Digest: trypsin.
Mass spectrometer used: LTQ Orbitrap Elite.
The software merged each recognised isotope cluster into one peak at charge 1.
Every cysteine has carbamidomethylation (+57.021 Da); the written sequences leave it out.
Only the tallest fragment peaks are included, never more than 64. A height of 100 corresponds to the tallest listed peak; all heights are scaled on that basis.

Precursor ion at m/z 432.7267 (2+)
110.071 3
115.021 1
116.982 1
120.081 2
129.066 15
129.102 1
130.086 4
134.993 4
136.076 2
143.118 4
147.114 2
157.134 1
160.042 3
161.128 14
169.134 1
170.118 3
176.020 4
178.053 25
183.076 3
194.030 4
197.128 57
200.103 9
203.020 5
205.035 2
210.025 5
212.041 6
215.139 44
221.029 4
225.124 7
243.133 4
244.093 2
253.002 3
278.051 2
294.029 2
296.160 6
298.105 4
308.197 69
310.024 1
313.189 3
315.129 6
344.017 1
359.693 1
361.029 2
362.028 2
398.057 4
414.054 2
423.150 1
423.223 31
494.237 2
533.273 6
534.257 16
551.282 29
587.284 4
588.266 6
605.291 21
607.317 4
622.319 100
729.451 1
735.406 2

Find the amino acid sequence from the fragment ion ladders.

The precursor ion (m/z 432.7267, charge 2+) has a neutral mass of 863.439 Da.

y series from the C-terminal end, starting value H2O + H+ (19.018):
y1 147.114: +128.096 = K
y3 423.223: +276.109 = a gap consistent with E + F
y4 551.282: +128.059 = Q
y5 622.319: +71.037 = A
y6 735.406: +113.087 = L/I
Gap from the last y ion to MH+: 129.04 = E

So far the sequence reads ELAQ[276.109 Da]K, with masses in place of the unread parts. Any L could be I.

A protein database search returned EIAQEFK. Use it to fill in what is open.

Gap 276.109 -> EF (276.111)
The whole peptide comes to 863.439 Da, against 863.439 measured.

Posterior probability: 99%
Assigned peaks:
- y1, 147.114
- y3, 423.223
- y4, 551.282
- y5, 622.319
- y6, 735.406
- b2, 243.133
- y1-H2O, 129.102
- y1-NH3, 130.086
- y4-H2O, 533.273
- y4-NH3, 534.257
- y5-NH3, 605.291
- y6-NH3^2, 359.693
- b2-H2O, 225.124
- b3-H2O, 296.160
- a2, 215.139
- internal AQ, 200.103
- internal IAQ, 313.189
- imm. F, 120.081